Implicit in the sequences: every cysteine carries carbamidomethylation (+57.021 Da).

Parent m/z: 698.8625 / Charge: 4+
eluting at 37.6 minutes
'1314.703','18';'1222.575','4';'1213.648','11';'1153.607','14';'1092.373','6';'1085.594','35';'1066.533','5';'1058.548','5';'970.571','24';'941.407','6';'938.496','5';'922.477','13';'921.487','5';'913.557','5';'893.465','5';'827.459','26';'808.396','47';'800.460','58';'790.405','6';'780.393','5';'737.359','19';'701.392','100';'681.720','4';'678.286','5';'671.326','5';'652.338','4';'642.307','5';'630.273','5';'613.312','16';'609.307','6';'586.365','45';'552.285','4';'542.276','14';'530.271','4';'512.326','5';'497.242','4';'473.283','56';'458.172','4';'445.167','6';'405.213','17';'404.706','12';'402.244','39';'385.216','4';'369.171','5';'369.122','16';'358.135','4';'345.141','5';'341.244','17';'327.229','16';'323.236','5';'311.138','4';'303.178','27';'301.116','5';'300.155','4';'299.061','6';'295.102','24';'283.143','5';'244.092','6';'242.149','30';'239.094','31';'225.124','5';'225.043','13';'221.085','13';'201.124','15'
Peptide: LQYFGQALSGGQDLTQDGLVDLAVGAR, probability 99%
Elemental formula: C122H194N34O41
Calculated mass: 2791.4141 Da
Mass error: +2.4 ppm
Intensity explained: 64%
Protein: Integrin alpha-X (ITGAX, P20702)
Location: 581-607
Taxon: Homo sapiens
Neutral mass: 2791.421 Da
Peak identities:
'1314.703','18' = y13+;'1222.575','4' = unknown;'1213.648','11' = y12+;'1153.607','14' = unknown;'1092.373','6' = unknown;'1085.594','35' = y11+;'1066.533','5' = unknown;'1058.548','5' = unknown;'970.571','24' = y10+;'941.407','6' = unknown;'938.496','5' = unknown;'922.477','13' = unknown;'921.487','5' = b8+;'913.557','5' = y9+;'893.465','5' = unknown;'827.459','26' = unknown;'808.396','47' = b7+;'800.460','58' = y8+;'790.405','6' = unknown;'780.393','5' = unknown;'737.359','19' = b6+;'701.392','100' = y7+;'681.720','4' = unknown;'678.286','5' = unknown;'671.326','5' = unknown;'652.338','4' = unknown;'642.307','5' = unknown;'630.273','5' = unknown;'613.312','16' = unknown;'609.307','6' = b5+;'586.365','45' = y6+;'552.285','4' = b4+;'542.276','14' = unknown;'530.271','4' = unknown;'512.326','5' = unknown;'497.242','4' = unknown;'473.283','56' = y5+;'458.172','4' = unknown;'445.167','6' = unknown;'405.213','17' = b3+;'404.706','12' = unknown;'402.244','39' = y4+;'385.216','4' = y4-NH3+;'369.171','5' = unknown;'369.122','16' = unknown;'358.135','4' = int(GGQD);'345.141','5' = int(TQD);'341.244','17' = unknown;'327.229','16' = unknown;'323.236','5' = unknown;'311.138','4' = int(YF);'303.178','27' = y3+;'301.116','5' = int(GQD);'300.155','4' = int(DLA);'299.061','6' = unknown;'295.102','24' = unknown;'283.143','5' = int(YF-CO);'244.092','6' = int(QD);'242.149','30' = b2+;'239.094','31' = unknown;'225.124','5' = b2-NH3+;'225.043','13' = unknown;'221.085','13' = unknown;'201.124','15' = int(LS)

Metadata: This sample is of Homo sapiens origin. Sample details: material: extracellular vesicles from monocyte-derived macrophages. Proteins were subjected to digestion with trypsin. Peptides were fragmented with HCD.